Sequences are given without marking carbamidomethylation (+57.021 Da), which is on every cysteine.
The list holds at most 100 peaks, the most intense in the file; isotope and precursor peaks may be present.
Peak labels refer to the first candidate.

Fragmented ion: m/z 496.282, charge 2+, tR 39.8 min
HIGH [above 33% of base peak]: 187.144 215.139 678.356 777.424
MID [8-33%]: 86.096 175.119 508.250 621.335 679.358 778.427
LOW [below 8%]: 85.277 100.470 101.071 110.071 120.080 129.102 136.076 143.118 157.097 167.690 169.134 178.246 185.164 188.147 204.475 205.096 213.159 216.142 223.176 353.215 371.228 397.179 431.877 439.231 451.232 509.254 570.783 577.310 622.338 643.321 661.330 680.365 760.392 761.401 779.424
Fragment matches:
| m/z | ion |
|---|---|
| 175.119 | y1 +R |
| 451.232 | y3 +FE |
| 508.250 | y4 +G |
| 621.335 | y5 +L |
| 678.356 | y6 +G |
| 777.424 | y7 +V |
| 215.139 | b2 +TL |
| 371.228 | b4 +VG |
| 661.330 | y6-NH3 |
| 760.392 | y7-NH3 |
| 353.215 | b4-H2O |
| 187.144 | a2 |
| 129.102 | int(VG-CO) |
| 157.097 | int(VG) |
| 185.164 | int(LV-CO) |
| 205.096 | int(GF) |
| 213.159 | int(LV) |
| 86.096 | immonium L/I |
| 120.080 | immonium F |
| 188.147 | a2 iso1 |
| 216.142 | b2 iso1 |
| 509.254 | y4 iso1 |
| 622.338 | y5 iso1 |
| 679.358 | y6 iso1 |
| 680.365 | y6 iso2 |
| 761.401 | y7-NH3 iso1 |
| 778.427 | y7 iso1 |
| 779.424 | y7 iso2 |
Hits: {"TLVGLGFER": "very strong, 99%"}
Molecular formula: C45H74N12O13
Theoretical neutral mass: 990.5498 Da
Bonds covered: 6 of 8
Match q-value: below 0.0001
Measured neutral mass: 990.549 Da
Residues the ladder does not order: T1-L2, F7-E8

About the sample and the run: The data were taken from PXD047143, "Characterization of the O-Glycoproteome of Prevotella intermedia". This sample is of Prevotella intermedia ATCC 25611 = DSM 20706 origin. Conditions of this sample: strain: ATCC 25611. Protease used: trypsin. Instrument | Orbitrap Fusion Lumos.